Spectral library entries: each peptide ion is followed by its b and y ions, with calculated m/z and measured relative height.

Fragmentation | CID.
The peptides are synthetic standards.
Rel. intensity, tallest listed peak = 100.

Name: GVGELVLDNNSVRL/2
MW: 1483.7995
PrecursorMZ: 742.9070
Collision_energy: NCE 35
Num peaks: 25
288.203 24 y_2
343.161 6 b_4
387.271 6 y_3
456.245 16 b_5
474.303 15 y_4
515.288 1 y_9^2+
555.314 31 b_6
571.830 6 y_10^2+
588.346 10 y_5
636.351 5 y_11^2+
664.862 12 y_12^2+
668.398 50 b_7
677.360 100 b_13^2+
702.389 20 y_6
714.396 10 y_13^2+
783.425 13 b_8
817.416 60 y_7
897.468 3 b_9
930.500 88 y_8
1011.511 7 b_10
1029.569 40 y_9
1098.543 5 b_11
1142.653 14 y_10
1197.611 18 b_12
1328.717 2 y_12

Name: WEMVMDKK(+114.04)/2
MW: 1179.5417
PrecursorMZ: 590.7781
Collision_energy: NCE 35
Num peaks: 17
261.156 9 y_1
316.129 57 b_2
318.163 1 y_4^2+
389.251 14 y_2
433.217 3 y_6^2+
447.170 28 b_3
460.704 1 b_7^2+
497.738 1 y_7^2+
504.278 21 y_3
546.238 21 b_4
635.318 61 y_4
677.279 7 b_5
734.387 41 y_5
792.305 9 b_6
865.427 100 y_6
920.400 5 b_7
994.470 5 y_7

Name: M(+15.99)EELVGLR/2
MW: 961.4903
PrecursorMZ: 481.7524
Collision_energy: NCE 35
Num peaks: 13
175.119 9 y_1
277.085 27 b_2
288.203 5 y_2
345.224 100 y_3
406.128 32 b_3
444.293 55 y_4
519.212 28 b_4
557.377 51 y_5
618.280 26 b_5
675.302 2 b_6
686.420 66 y_6
788.386 7 b_7
815.462 8 y_7

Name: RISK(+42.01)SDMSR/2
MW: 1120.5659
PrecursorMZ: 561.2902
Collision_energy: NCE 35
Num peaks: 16
175.119 6 y_1
262.151 1 y_2
357.224 1 b_3
365.198 1 b_6^2+
393.191 82 y_3
474.234 1 b_8^2+
508.218 2 y_4
527.330 4 b_4
595.250 2 y_5
614.362 3 b_5
729.389 100 b_6
765.356 2 y_6
852.388 9 y_7
860.429 11 b_7
947.461 11 b_8
965.472 12 y_8

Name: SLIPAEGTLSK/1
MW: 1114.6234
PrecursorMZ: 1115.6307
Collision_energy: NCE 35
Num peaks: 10
448.277 2 y_4
505.298 12 y_5
611.340 2 b_6
634.341 7 y_6
705.378 2 y_7
769.409 5 b_8
802.430 100 y_8
882.493 5 b_9
915.515 11 y_9
969.525 4 b_10